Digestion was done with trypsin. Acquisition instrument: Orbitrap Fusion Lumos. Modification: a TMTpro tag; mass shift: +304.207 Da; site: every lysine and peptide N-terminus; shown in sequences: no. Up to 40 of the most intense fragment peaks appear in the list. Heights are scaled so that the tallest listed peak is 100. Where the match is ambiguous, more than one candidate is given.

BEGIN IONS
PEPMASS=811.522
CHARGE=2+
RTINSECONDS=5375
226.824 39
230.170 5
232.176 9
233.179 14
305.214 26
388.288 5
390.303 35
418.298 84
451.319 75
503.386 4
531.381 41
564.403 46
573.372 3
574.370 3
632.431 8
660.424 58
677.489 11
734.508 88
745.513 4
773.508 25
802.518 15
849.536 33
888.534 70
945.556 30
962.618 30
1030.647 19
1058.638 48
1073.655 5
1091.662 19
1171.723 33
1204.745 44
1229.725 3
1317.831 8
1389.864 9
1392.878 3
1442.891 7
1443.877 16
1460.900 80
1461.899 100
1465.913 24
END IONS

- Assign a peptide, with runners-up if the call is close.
  ILELDGLLK
Posterior probability: 99%
Lower-ranked matches: n/a

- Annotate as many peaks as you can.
  451.319 -> y1; 564.403 -> y2; 677.489 -> y3; 734.508 -> y4; 849.536 -> y5; 962.618 -> y6; 1091.662 -> y7; 1204.745 -> y8; 418.298 -> b1; 531.381 -> b2; 660.424 -> b3; 773.508 -> b4; 888.534 -> b5; 945.556 -> b6; 1058.638 -> b7; 1171.723 -> b8; 1073.655 -> y7-18; 390.303 -> a1; 503.386 -> a2; 632.431 -> a3; 745.513 -> a4; 1030.647 -> a7; 802.518 -> precursor-18^2; 305.214 -> whole tag

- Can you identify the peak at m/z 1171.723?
  mz=1171.723; ion=b8; description=the first 8 residues (ILELDGLL), charge 1+

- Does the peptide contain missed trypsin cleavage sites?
  No, none.

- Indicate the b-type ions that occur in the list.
  b1, b2, b3, b4, b5, b6, b7 and b8.

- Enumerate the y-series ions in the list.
  y1, y2, y3, y4, y5, y6, y7 and y8.